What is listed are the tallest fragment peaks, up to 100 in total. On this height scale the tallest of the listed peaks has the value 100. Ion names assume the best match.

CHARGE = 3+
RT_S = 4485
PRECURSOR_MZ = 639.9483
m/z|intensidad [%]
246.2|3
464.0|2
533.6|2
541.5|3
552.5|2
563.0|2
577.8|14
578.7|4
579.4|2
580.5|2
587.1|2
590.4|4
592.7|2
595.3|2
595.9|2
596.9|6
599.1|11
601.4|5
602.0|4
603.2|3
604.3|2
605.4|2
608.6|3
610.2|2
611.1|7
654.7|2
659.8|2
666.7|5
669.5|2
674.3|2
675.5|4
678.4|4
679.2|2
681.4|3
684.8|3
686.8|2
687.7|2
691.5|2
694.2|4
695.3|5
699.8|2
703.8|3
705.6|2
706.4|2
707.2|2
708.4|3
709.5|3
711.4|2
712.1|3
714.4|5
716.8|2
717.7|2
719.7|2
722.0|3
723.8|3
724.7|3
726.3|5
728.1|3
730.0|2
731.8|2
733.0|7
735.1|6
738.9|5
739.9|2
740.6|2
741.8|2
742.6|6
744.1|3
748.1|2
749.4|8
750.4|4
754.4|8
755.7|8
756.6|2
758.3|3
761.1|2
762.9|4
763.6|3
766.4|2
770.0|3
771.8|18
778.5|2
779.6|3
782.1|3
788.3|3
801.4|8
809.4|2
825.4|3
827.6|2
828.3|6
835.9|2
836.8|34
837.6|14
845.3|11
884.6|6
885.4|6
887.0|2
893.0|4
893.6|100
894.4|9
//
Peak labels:
* 246.2 = y2
* 771.8 = y14++
* 845.3 = y15++
* 801.4 = b14++
* 836.8 = b15++
* 893.6 = b16++
What it could be:
1. DNFGC(+57.02)GSSREHAPWALN 0.99
Mods: carbamidomethylation on C5 | Molecular formula: C81H116N26O27S | Theoretical neutral mass: 1916.8224 Da | Precursor mass error: +0.4 ppm | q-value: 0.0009 | Organism: Schizosaccharomyces pombe | Neutral mass: 1916.823 Da | Stretches of unproven order: D1-N2, G4-W14

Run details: The sample was sourced from Schizosaccharomyces pombe OY26. Experimental condition: strain: oy26; material: whole cell lysate; extract: in-gel digest with AspN. The digesting enzyme was Asp-N. Measured on LTQ Orbitrap Elite (CID). Fragment m/z values are accurate only to about 0.5.